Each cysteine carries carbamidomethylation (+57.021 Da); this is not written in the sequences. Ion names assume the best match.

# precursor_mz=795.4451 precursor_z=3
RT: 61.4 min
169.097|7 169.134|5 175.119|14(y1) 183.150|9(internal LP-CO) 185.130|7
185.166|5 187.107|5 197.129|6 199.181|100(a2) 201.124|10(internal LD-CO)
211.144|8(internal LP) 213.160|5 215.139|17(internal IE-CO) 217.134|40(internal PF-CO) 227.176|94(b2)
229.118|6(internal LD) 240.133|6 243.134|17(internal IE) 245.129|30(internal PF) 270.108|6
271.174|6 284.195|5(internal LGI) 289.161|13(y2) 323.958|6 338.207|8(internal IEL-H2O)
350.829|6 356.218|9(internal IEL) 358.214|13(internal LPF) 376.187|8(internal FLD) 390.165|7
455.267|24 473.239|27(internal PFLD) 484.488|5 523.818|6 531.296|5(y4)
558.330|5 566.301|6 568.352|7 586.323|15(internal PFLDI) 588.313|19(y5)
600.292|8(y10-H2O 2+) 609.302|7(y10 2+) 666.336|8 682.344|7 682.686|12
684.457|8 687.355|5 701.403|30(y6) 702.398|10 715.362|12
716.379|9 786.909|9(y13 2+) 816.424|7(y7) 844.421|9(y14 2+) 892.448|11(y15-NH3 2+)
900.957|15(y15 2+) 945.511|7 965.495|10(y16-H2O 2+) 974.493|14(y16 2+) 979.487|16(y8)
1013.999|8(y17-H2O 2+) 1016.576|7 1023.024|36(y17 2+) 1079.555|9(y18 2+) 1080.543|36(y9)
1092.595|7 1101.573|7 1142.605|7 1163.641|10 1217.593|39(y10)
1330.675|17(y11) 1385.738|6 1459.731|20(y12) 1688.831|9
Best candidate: LILPFLDIELHTYDLGIENR
Probability: 0.99
Also possible: none
Elemental formula: C111H174N26O32; Precursor error: +14.6 ppm; Share of listed intensity explained: 75%; Bond coverage: 17 of 19; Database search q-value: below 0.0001; Measured neutral mass: 2383.313 Da

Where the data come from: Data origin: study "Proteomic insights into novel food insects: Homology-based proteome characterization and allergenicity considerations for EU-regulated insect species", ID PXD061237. Experimental condition: material: dried whole insect powder. Digestion protease: trypsin. The measurements were made on Q Exactive HF.